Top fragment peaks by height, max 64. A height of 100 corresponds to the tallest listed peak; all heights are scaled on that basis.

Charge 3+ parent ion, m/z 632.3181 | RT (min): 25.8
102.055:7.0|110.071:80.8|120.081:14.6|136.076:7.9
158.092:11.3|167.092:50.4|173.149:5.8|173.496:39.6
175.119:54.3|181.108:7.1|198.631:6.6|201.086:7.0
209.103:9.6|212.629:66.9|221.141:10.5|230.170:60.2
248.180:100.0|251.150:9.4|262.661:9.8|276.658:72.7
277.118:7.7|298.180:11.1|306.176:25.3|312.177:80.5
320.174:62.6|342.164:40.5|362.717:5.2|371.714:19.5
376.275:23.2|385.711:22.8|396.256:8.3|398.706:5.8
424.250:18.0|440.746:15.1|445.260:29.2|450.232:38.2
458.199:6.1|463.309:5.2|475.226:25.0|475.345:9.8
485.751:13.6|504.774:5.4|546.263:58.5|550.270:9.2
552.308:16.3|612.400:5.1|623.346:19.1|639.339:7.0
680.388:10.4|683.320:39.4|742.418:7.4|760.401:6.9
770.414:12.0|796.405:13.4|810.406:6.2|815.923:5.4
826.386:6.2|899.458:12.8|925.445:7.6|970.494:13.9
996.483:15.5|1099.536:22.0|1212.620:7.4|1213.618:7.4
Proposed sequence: (+229.16)-H(+57.02)QAFEAELHANADR, fairly high
Elemental formula: C78[13C]4H124N25[15N]O26
Calculated mass: 1893.9285 Da
Error: +2.1 ppm
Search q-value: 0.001
Source protein: Spectrin alpha chain, non-erythrocytic 1 (SPTAN1, A0A0B8RZ36)
Taxon: Sus scrofa
Order taken from the database: N11-D13
Explained peaks: Imm-H at 110.071, b3(2+) at 312.177, b2(2+) at 276.658, b1(2+) at 212.629, intact tag at 230.170, y5 at 546.263, y1 at 175.119, y6(2+) at 342.164, y6 at 683.320, b5(2+) at 450.232, y4 at 475.226, b4(2+) at 385.711, b7 at 1099.536, b3 at 623.346, b1 at 424.250, b2 at 552.308, y9 at 996.483, Imm-F at 120.081, b6 at 970.494, b6(2+) at 485.751, y7 at 796.405, b5 at 899.458, b4 at 770.414, y1-17 at 158.092, internal-HA at 209.103, internal-LH at 251.150, b7(2+) at 550.270, a1 at 396.256, internal-FE at 277.118, y8 at 925.445, a4 at 742.418, b8 isotope at 1213.618, b8 at 1212.620, internal-HA-28 at 181.108, Imm-E at 102.055, internal-EA at 201.086, y4-17 at 458.199, y7(2+) at 398.706

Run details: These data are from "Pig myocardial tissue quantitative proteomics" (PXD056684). Source organism: Sus scrofa domesticus. Sample details: strain: Large White; material: myocardial tissue. The proteins underwent trypsin digestion. Run on Orbitrap Fusion, fragmented with HCD.